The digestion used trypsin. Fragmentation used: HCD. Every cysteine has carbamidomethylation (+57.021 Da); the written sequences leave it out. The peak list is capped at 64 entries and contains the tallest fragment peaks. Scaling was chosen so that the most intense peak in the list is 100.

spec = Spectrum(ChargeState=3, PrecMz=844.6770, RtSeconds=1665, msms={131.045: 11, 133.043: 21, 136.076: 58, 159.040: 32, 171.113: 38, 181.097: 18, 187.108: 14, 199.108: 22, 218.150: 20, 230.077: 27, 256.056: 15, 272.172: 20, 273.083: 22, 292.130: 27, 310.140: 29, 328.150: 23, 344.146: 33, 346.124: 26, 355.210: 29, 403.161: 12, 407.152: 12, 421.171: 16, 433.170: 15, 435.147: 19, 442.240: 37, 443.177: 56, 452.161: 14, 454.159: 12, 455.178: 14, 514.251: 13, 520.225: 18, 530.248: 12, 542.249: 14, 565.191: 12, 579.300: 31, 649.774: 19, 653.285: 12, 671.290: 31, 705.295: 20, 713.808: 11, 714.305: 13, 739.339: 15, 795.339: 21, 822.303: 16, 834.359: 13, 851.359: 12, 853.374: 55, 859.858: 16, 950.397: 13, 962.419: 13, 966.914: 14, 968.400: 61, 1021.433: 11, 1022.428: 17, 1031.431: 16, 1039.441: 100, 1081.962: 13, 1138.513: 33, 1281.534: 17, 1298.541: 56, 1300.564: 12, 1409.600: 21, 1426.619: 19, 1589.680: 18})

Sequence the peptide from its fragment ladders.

The 3+ precursor at m/z 844.6770 corresponds to a neutral mass of 2531.009 Da.

y-ion series, C-terminus onward, starting at 19.018 (water plus a proton):
y2 218.150: +199.132 = a gap (could be A + K, in either order)
y3 355.210: +137.060 = H
y4 442.240: +87.030 = S
y5 579.300: +137.060 = H
y6 739.339: +160.039 = C(+57.02)
y7 853.374: +114.035 = N
y8 968.400: +115.026 = D
y9 1039.441: +71.041 = A
y10 1138.513: +99.072 = V
y11 1298.541: +160.028 = C(+57.02)
y12 1426.619: +128.078 = Q
y13 1589.680: +163.061 = Y
From: last y ion; to: whole peptide (MH+); difference: 942.34 = a gap (residues unknown)

Here is the b series, read from the N-terminus and starting from a proton (1.007):
b1 159.040: +158.033 = D with the terminal +43.01
b2 273.083: +114.043 = N

Between the cleavages of b 273.083 and y 1589.680, by the precursor mass: 670.26 = a gap (residues unknown)

That gives [+43.0058]-DN(670.26 Da)YQCVADNCHSH(199.132 Da); these steps do not settle the rest.

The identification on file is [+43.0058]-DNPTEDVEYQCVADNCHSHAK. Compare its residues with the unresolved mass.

670.26: PTEDVE, 670.281 by calculation
199.132: AK, 199.132 by calculation
Calculated mass 2531.008 Da; observed 2531.009 Da.

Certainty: 0.99
Ions assigned:
mz,ion
131.045,a1
133.043,C(cam) immonium
136.076,Y immonium
159.040,b1
171.113,VA internal
181.097,PT-H2O internal
199.108,PT internal
218.150,y2
230.077,DN internal
256.056,b2-NH3
273.083,b2
292.130,YQ internal
310.140,PTE-H2O internal
328.150,PTE internal
344.146,EDV internal
346.124,TED internal
355.210,y3
403.161,EYQ-H2O internal
421.171,EYQ internal
442.240,y4
443.177,PTED internal
452.161,YQC internal
454.159,b4-NH3
520.225,y9++
542.249,PTEDV internal
579.300,y5
649.774,y11++
671.290,PTEDVE internal
705.295,y12-NH3++
713.808,y12++
714.305,y12++ 13C
739.339,y6
795.339,y13++
853.374,y7
859.858,y14++
950.397,y8-H2O
966.914,y16++
968.400,y8
1021.433,y9-H2O
1022.428,y9-NH3
1031.431,y17++
1039.441,y9
1081.962,y18++
1138.513,y10
1281.534,y11-NH3
1298.541,y11
1426.619,y12
1589.680,y13